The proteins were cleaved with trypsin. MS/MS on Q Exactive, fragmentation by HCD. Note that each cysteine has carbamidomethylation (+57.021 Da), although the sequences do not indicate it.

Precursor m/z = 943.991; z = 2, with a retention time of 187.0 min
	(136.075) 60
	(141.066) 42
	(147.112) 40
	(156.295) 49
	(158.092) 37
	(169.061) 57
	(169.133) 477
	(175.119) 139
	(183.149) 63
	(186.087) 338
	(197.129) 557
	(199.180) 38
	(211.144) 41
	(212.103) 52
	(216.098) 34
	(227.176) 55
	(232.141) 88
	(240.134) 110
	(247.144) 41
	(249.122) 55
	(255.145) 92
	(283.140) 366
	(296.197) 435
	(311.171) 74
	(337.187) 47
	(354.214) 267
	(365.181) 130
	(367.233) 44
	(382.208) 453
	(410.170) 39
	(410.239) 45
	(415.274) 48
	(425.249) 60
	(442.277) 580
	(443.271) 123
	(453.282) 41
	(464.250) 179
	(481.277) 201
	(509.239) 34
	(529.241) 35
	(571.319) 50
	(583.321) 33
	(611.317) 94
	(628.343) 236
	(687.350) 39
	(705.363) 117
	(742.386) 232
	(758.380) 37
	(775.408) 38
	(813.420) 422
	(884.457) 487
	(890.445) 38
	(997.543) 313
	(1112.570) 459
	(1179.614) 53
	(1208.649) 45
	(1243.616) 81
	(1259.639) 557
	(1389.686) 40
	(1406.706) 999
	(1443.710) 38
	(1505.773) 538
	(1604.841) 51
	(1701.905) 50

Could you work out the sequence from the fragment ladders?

The precursor ion (m/z 943.991, charge 2+) has a neutral mass of 1885.967 Da.

The y series is read from the C-terminus and starts from water plus a proton (19.018):
y1 175.119: +156.101 = R
y2 232.141: +57.022 = G
y4 442.277: +210.136 = a gap that fits L/I + P (order open)
y5 571.319: +129.042 = E
y7 742.386: +171.067 = a gap that fits G + N (order open)
y8 813.420: +71.034 = A
y9 884.457: +71.037 = A
y10 997.543: +113.086 = L/I
y11 1112.570: +115.027 = D
y13 1406.706: +294.136 = a mass that would fit F + F
y14 1505.773: +99.067 = V
y15 1604.841: +99.068 = V
y16 1701.905: +97.064 = P
Beyond the last y ion, up to the whole peptide (MH+): 185.07 = a gap that fits A + N, or G + Q (order open)

The b-ion series, read from the N-terminus, with a start of 1.007 (one proton):
b2 186.087: +185.080 = a gap that fits A + N, or G + Q (order open)
b3 283.140: +97.053 = P
b4 382.208: +99.068 = V
b5 481.277: +99.069 = V
b6 628.343: +147.066 = F
b7 775.408: +147.065 = F
b8 890.445: +115.037 = D
b? 1259.639: +369.194 = a gap that this step does not resolve

Between the cleavages of b 1259.639 and y 742.386, by the precursor mass: 114.04 = N
Between the cleavages of b 1259.639 and y 571.319, by the precursor mass: 57.02 = G

Sequence with mass gaps: <185.080>PVVFFDLAANGE<210.136>GR. I and L are not distinguished.

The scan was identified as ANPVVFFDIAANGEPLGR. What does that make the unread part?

AN weighs 185.080, for the gap of 185.080.
PL weighs 210.137, for the gap of 210.136.
The peptide's calculated mass is 1885.969 Da.

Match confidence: secure, 99%
Explained peaks:
175.12 → y1
232.14 → y2
442.28 → y4
571.32 → y5
742.39 → y7
813.42 → y8
884.46 → y9
997.54 → y10
1112.57 → y11
1406.71 → y13
1505.77 → y14
1604.84 → y15
1701.91 → y16
186.09 → b2
283.14 → b3
382.21 → b4
481.28 → b5
628.34 → b6
775.41 → b7
890.45 → b8
1259.64 → b12
425.25 → y4-NH3
1389.69 → y13-NH3
169.06 → b2-NH3
365.18 → b4-NH3
464.25 → b5-NH3
611.32 → b6-NH3
758.38 → b7-NH3
158.09 → a2
255.15 → a3
354.21 → a4
453.28 → a5
169.13 → int PV-CO
183.15 → int PL-CO
197.13 → int PV
211.14 → int PL
212.10 → int NP
247.14 → int VF
296.20 → int PVV
311.17 → int NPV
410.17 → int FFD
410.24 → int NPVV
509.24 → int VFFD
705.36 → int PVVFFD